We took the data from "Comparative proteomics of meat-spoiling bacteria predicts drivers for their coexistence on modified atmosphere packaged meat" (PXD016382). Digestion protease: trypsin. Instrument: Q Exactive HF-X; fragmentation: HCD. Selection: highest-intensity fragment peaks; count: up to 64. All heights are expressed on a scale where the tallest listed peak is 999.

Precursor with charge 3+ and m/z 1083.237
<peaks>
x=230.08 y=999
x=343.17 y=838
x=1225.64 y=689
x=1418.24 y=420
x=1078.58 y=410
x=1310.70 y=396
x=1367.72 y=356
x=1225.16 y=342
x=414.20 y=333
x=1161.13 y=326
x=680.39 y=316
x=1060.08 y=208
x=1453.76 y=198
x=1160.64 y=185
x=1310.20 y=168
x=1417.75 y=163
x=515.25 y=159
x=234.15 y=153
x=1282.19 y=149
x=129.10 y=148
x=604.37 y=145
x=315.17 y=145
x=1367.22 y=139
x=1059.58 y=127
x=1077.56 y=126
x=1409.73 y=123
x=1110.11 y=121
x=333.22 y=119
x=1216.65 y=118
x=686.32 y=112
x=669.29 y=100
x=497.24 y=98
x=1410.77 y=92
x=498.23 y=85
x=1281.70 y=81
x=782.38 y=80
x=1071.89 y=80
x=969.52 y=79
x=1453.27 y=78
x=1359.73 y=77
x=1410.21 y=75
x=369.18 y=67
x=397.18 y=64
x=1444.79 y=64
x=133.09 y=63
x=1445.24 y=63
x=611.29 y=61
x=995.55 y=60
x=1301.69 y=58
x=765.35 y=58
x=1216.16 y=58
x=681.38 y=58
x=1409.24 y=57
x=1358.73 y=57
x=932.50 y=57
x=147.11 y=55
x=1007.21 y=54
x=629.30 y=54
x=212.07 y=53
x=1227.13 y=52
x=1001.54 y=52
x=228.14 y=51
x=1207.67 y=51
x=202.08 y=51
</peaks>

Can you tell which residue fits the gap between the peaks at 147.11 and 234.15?
The spacing comes out at 87.04. That corresponds to serine (S), residue mass 87.03.

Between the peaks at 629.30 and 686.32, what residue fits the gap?
It works out to 57.02, which fits glycine (G) (residue mass 57.02).

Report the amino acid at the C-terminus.
Lysine, written K.

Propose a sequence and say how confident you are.
DNLATNGIETTGASHILEGFKPVYDATVVSK
Match confidence: firm
Not ruled out: none close

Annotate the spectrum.
147.11 is y1; 234.15 is y2; 333.22 is y3; 604.37 is y6; 1410.77 is y13; 995.55 is y18 2+; 1059.58 is y20 2+; 1110.11 is y21 2+; 1225.16 is y23 2+; 1281.70 is y24 2+; 1310.20 is y25 2+; 1367.22 is y26 2+; 1417.75 is y27 2+; 1453.27 is y28 2+; 230.08 is b2; 343.17 is b3; 414.20 is b4; 515.25 is b5; 629.30 is b6; 686.32 is b7; 129.10 is y1-H2O; 1301.69 is y25-NH3 2+; 1409.24 is y27-NH3 2+; 212.07 is b2-H2O; 397.18 is b4-NH3; 497.24 is b5-H2O; 498.23 is b5-NH3; 611.29 is b6-H2O; 669.29 is b7-NH3; 782.38 is b8-NH3; 202.08 is a2; 315.17 is a3; 1077.56 is p-NH3 3+; 228.14 is int(NL); 1060.08 is y20 2+ isotope; 1282.19 is y24 2+ isotope; 1310.70 is y25 2+ isotope; 1367.72 is y26 2+ isotope; 1418.24 is y27 2+ isotope; 1453.76 is y28 2+ isotope

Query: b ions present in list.
b2, b3, b4, b5, b6 and b7.

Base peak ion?
m/z 230.08 is assigned as b2, that is, the first 2 residues (DN), charge 1+.

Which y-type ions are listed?
y1, y2, y3, y6, y13, y18, y20, y21, y23, y24, y25, y26, y27 and y28.